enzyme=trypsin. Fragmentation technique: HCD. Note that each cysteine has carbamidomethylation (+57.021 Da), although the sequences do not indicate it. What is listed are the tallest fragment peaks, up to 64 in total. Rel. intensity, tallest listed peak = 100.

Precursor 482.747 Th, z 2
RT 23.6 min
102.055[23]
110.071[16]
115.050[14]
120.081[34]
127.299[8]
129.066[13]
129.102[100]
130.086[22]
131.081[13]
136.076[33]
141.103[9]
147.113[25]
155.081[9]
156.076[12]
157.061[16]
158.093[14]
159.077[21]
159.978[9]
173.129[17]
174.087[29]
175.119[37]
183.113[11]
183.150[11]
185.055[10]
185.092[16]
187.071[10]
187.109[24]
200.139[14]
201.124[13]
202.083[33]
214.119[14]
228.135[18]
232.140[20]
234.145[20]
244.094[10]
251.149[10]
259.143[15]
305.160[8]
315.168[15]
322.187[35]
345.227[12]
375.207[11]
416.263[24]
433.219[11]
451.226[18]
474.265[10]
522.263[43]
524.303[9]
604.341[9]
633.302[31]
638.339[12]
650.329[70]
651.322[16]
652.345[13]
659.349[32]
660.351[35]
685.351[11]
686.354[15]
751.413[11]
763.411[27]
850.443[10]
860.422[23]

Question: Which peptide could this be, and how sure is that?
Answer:
#1 NSLQAEFR (0.99)

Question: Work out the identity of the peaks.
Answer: imm. E at 102.055 | imm. F at 120.081 | y1-NH3+ at 158.093 | a2+ at 174.087 | y1+ at 175.119 | b2-NH3+ at 185.055 | b2+ at 202.083 | y2-NH3+ at 305.160 | b3+ at 315.168 | y2+ at 322.187 | y3-H2O+ at 433.219 | y3+ at 451.226 | y4+ at 522.263 | y5-NH3+ at 633.302 | y5+ at 650.329 | y6+ at 763.411 | y7+ at 850.443

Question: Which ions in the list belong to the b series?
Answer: b2 and b3.